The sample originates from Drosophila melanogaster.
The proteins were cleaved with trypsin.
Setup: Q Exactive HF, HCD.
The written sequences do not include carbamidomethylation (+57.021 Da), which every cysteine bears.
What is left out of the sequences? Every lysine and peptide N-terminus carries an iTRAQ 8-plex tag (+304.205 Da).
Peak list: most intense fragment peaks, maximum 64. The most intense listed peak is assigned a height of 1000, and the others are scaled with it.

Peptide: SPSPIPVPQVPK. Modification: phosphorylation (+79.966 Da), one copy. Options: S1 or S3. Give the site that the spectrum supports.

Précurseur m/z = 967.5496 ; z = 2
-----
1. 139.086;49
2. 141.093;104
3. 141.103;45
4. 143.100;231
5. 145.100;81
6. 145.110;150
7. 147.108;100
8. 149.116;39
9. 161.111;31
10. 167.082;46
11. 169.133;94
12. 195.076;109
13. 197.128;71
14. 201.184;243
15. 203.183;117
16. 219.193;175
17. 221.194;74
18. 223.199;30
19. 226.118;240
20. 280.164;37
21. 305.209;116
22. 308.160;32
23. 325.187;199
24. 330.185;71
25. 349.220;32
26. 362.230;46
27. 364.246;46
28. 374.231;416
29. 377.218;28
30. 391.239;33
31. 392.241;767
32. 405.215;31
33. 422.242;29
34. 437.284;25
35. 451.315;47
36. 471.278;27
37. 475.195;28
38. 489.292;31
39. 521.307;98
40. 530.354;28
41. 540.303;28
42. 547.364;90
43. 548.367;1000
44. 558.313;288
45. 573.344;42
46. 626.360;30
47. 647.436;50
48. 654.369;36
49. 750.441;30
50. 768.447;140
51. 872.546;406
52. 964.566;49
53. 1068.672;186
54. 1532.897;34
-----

site: S3 | peptide: SPS(ph)PIPVPQVPK. Checked against b1 at 392.241 and b2 at 489.292: S3 fits, no fit for S1.

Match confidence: very high, 98%
Assigned peaks: 451.32 y1, 548.37 y2, 647.44 y3, 872.55 y5, 1068.67 y7, 392.24 b1, 489.29 b2, 530.35 y2-H2O, 471.28 b2-H2O, 558.31 b3-H3PO4, 768.45 b5-H3PO4, 964.57 b7-H3PO4, 364.25 a1, 169.13 int. PV-CO, 197.13 int. PV, 226.12 int. PQ, 325.19 int. VPQ, 475.20 int. PS(ph)PI, 521.31 int. PVPQV, 305.21 tag ion